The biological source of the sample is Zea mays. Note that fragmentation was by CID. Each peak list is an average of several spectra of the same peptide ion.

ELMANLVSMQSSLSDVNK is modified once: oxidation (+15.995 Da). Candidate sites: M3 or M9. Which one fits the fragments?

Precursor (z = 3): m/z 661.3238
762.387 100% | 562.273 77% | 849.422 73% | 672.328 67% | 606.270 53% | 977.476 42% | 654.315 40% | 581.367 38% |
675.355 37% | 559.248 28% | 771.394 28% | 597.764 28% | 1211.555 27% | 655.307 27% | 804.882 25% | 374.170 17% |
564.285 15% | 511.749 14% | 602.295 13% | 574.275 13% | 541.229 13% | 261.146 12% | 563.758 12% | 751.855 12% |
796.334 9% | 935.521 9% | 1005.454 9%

Site: M9. Peptide: ELMANLVSM[+15.9949]QSSLSDVNK. Compatible with b5 at 559.248, y11++ at 606.270 and b6 at 672.328: M9. Not compatible: M3.

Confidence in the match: 99%
Labelled peaks: y2 261.146 | b3 374.170 | b5-H2O 541.229 | b5 559.248 | y5 562.273 | y11-CH4SO++ 574.275 | y11-NH3++ 597.764 | y11++ 606.270 | b6-H2O 654.315 | prec-H2O+++ 655.307 | b6 672.328 | y6 675.355 | y7 762.387 | b7 771.394 | y15++ 804.882 | y8 849.422 | y9 977.476 | b9 1005.454 | y11 1211.555